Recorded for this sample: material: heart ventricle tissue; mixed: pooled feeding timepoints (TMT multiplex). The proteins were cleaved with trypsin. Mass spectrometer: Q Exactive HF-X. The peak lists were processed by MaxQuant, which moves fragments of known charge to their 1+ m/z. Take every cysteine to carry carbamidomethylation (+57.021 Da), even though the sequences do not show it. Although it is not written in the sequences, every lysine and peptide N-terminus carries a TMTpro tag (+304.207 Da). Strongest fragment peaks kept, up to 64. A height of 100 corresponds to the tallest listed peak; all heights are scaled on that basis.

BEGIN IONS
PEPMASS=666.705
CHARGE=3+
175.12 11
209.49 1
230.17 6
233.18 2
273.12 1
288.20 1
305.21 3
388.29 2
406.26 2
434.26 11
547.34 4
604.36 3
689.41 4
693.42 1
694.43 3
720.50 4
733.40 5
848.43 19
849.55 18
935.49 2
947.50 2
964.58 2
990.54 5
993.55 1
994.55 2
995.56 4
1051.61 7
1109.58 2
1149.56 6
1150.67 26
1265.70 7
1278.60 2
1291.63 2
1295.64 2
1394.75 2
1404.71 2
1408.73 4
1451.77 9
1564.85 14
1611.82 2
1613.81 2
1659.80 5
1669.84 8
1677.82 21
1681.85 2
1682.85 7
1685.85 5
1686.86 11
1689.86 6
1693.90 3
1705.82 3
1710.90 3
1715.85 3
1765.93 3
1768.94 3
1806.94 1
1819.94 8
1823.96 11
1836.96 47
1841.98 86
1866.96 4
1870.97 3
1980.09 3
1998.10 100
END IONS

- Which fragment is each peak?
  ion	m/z
y1	175.12
y2	288.20
y3	720.50
y4	849.55
y5	964.58
y6	1051.61
y7	1150.67
y8	1265.70
y9	1394.75
y10	1451.77
y11	1564.85
b1	434.26
b2	547.34
b3	604.36
b4	733.40
b5	848.43
b6	947.50
b8	1149.56
b9	1278.60
b10	1710.90
a1	406.26
prec	1998.10
tag ion	305.21

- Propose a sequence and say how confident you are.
  ELGEDVSDEKLR - very high

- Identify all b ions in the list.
  b1, b2, b3, b4, b5, b6, b8, b9 and b10.

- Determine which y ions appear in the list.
  y1, y2, y3, y4, y5, y6, y7, y8, y9, y10 and y11.

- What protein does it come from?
  Citrate synthase (CS, A0A9F2Q3X3), residues 321 to 332.